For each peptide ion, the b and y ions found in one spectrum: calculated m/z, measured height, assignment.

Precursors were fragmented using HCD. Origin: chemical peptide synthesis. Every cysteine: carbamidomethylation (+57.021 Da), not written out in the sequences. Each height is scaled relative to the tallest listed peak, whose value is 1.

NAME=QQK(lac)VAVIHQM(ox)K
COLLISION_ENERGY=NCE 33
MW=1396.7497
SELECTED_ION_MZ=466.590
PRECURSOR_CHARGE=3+
|mass/charge|RA|assignment|
|---|---|---|
|147.113|1.00|y1|
|257.124|0.07|b2|
|280.136|0.14|y4++|
|294.148|0.10|y2|
|336.679|0.09|y5++|
|386.213|0.07|y6++|
|421.731|0.11|y7++|
|422.207|0.05|y3|
|471.266|0.07|y8++|
|559.266|0.33|y4|
|672.350|0.20|y5|
|771.418|0.10|y6|
|842.455|0.15|y7|
END

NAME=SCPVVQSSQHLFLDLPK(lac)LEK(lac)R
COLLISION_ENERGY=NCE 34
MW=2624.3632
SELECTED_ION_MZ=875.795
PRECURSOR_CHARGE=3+
|mass/charge|RA|assignment|
|---|---|---|
|175.119|0.15|y1|
|375.235|0.22|y2|
|457.769|0.23|y6++|
|504.278|0.11|y3|
|514.311|0.03|y7++|
|617.362|0.14|y4|
|817.478|0.10|y5|
|826.972|0.06|y12++|
|914.531|1.00|y6|
|934.517|0.02|y14++|
|978.033|0.05|y15++|
|1027.615|0.56|y7|
|1042.063|0.06|y16++|
|1061.554|0.06|b18++|
|1091.597|0.20|y17++|
|1141.131|0.04|y18++|
|1142.642|0.37|y8|
|1189.658|0.30|y19++|
|1255.726|0.28|y9|
|1402.794|0.49|y10|
|1515.878|0.24|y11|
|1652.937|0.12|y12|
|1868.028|0.04|y14|
|1955.060|0.03|y15|
END

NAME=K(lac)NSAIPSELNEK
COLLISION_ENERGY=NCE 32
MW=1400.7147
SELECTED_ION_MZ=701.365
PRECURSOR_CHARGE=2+
|mass/charge|RA|assignment|
|---|---|---|
|147.113|0.23|y1|
|276.155|0.04|y2|
|315.166|0.50|b2|
|342.190|0.06|b6++|
|390.198|0.16|y3|
|402.198|0.14|b3|
|473.235|0.15|b4|
|544.285|0.02|y10++|
|586.320|0.12|b5|
|628.312|0.01|b11++|
|632.325|0.02|y5|
|719.357|0.01|y6|
|770.404|0.01|b7|
|816.410|1.00|y7|
|899.447|0.01|b8|
|929.494|0.09|y8|
|1000.531|0.07|y9|
|1087.563|0.17|y10|
|1126.574|0.01|b10|
|1201.606|0.04|y11|
|1255.616|0.01|b11|
END